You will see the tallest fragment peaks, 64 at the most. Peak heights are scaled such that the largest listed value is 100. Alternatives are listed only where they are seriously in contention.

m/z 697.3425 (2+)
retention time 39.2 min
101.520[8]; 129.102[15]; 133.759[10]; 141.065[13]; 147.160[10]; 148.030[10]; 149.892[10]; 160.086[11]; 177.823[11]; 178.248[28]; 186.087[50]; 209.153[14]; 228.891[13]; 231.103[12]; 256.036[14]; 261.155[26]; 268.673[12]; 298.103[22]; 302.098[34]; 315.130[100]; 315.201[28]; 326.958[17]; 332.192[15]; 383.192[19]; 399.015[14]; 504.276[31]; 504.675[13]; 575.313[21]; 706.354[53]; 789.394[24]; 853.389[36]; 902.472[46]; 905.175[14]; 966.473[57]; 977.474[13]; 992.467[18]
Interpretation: ANEILM[Oxidation]MATAAGGK
Reliability: 98%
Modified residues: oxidation on M6
Monoisotopic mass: 1392.6741 Da
Error: -2.6 ppm
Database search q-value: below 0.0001
Precursor neutral mass: 1392.670 Da
Fragment assignments: y1-H2O = 129.102; b2 = 186.087; y3 = 261.155; b3-NH3 = 298.103; b3 = 315.130; y4 = 332.192; y6 = 504.276; y7 = 575.313; y8 = 706.354; y9-CH4SO = 789.394; y9 = 853.389; y10-CH4SO = 902.472; y10 = 966.473

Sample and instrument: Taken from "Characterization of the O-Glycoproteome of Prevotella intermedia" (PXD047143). Material from Prevotella intermedia ATCC 25611 = DSM 20706 was analysed. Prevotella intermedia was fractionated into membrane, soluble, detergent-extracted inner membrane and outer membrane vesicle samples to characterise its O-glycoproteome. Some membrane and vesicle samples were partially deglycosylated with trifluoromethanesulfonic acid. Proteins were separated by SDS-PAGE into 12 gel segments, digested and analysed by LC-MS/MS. The sample: strain: ATCC 25611. Protease: trypsin. Which instrument? Orbitrap Fusion Lumos.